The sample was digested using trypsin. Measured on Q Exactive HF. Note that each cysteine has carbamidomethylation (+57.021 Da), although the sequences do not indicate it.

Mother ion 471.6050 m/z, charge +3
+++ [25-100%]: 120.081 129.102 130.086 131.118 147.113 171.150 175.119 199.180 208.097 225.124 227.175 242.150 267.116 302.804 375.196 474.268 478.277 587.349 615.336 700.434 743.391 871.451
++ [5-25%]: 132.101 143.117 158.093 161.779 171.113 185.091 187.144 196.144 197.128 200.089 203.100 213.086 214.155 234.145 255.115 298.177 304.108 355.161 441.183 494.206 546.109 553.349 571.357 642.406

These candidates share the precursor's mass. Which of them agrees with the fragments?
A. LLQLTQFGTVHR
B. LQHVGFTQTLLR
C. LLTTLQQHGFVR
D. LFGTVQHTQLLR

LLTTLQQHGFVR (C). Matched fragment ions of the b and y series: 2 for A, 3 for B, 6 for C and 1 for D.

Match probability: 0.99
Peak annotations:
y1	175.119
a2	199.180
Imm-F	120.081
y5	615.336
y4	478.277
b2	227.175
y6	743.391
y7	871.451
y1-17	158.093
Another precursor seems to contribute: LQIIVAER [z=2] - b2 242.150, y3 375.196, y4 474.268, y5 587.349, y6 700.434